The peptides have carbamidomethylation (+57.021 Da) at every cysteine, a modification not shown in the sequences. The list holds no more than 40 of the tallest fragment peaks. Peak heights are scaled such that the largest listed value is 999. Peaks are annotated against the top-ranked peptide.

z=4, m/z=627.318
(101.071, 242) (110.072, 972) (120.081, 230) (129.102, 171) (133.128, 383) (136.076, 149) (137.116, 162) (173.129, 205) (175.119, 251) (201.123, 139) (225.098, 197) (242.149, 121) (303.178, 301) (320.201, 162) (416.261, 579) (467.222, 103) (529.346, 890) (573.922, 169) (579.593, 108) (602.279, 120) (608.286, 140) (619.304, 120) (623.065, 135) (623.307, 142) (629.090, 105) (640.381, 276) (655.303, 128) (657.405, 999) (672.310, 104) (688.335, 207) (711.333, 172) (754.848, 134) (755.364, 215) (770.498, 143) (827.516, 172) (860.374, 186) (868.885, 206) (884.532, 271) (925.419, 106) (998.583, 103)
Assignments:
175.119	y1
303.178	y2
416.261	y3
529.346	y4
657.405	y5
770.498	y6
827.516	y7
884.532	y8
998.583	y9
225.098	b2
467.222	b4
655.303	b6
754.848	b13^2+
868.885	b16^2+
579.593	b16^3+
925.419	b17^2+
640.381	y5-NH3
860.374	b16-NH3^2+
623.065	prec-NH3^4+
173.129	IS-CO internal
201.123	IS internal
242.149	LQ internal
101.071	immonium Q
110.072	immonium H
Top candidate: HSEISTHCDKIEANGGLQLLQR (almost certain)
Chemical formula: C104H172N34O36S
Calculated mass: 2505.2394 Da
Share of listed intensity explained: 72%
Backbone bonds with an ion: 12 of 21
Species: Homo sapiens
Measured neutral mass: 2505.243 Da

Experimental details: The sample analysed here came from Homo sapiens. Conditions of this sample: extract: whole proteome; method: triplex SILAC (light/medium/heavy), basic reversed-phase fractionation, Q Exactive; silac mix: light DMSO, medium lenalidomide 1 uM, heavy lenalidomide 10 uM; fraction: 05. Proteolysis was carried out with trypsin. MS/MS fragmentation: HCD.